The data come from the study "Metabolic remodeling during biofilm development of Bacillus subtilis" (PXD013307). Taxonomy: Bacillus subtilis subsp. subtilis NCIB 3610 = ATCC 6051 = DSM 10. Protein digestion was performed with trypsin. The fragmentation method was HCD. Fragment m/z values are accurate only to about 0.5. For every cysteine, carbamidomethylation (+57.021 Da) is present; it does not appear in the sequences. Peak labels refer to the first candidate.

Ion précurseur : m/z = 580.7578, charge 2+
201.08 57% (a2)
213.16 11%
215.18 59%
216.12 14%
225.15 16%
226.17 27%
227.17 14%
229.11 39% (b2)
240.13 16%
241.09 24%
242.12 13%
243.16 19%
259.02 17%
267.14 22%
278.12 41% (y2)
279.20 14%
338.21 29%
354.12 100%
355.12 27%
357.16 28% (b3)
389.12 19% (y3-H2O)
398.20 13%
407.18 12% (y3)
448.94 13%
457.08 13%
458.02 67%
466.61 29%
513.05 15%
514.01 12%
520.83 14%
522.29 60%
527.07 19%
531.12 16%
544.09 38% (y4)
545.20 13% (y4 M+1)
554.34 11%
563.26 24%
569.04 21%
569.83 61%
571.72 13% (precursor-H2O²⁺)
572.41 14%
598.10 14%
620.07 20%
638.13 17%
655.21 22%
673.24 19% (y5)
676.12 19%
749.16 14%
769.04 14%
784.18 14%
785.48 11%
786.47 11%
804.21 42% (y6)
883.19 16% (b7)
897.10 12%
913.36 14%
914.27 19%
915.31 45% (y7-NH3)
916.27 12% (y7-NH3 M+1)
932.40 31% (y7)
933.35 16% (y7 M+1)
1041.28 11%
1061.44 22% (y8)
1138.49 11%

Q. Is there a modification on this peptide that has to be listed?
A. Negative.

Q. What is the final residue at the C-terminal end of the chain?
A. That is lysine (K).

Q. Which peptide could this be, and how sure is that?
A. VEQMEHEMK
Reliability: very high
Not ruled out: none close

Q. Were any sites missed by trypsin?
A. No site was missed.

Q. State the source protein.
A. UvrABC system protein B (uvrB, P37954), residues 628 to 636.